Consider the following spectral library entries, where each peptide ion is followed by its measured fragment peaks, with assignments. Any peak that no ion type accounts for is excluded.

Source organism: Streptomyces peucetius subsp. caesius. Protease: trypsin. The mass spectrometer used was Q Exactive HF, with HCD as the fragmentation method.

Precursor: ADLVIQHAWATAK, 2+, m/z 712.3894
110.07 30 immonium H
129.10 29 y1-H2O
130.09 17 y1-NH3
147.11 22 y1
159.08 10 a2
159.09 6 immonium W
187.07 12 b2
201.12 7 y2-NH3
218.15 19 y2
272.16 11 a3
300.16 100 b3
319.20 14 y3
337.16 6 int(QHA)
371.23 19 a4
381.22 9 b4-H2O
390.24 14 y4
392.71 9 y7++
399.22 27 b4
448.22 8 y8-NH3++
576.32 18 y5
647.35 22 y6
784.41 29 y7
848.46 10 b8
895.45 19 y8-NH3
912.46 22 y8
1025.56 31 y9
1124.63 6 y10
Probability: 99%

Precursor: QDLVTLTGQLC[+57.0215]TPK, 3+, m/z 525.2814
129.10 44 y1-H2O
130.09 31 y1-NH3
133.04 10 immonium C(cam)
147.11 31 y1
226.08 17 b2-H2O
226.16 28 y2-H2O
227.07 11 b2-NH3
244.09 32 b2
244.17 100 y2
287.14 16 int(TGQ)
298.18 15 int(TLT-H2O)
299.17 12 int(GQL)
316.19 8 int(TLT)
328.19 8 y3-NH3
339.17 14 b3-H2O
340.15 12 b3-NH3
345.21 33 y3
357.18 34 b3
364.69 12 y6-H2O++
438.24 17 b4-H2O
456.24 15 b4
505.24 49 y4
539.28 29 b5-H2O
550.79 8 y10-H2O++
557.29 13 b5
618.33 48 y5
729.36 17 y6-NH3
746.39 20 y6
786.38 11 y7-NH3
803.41 51 y7
904.45 17 y8
Probability: 99%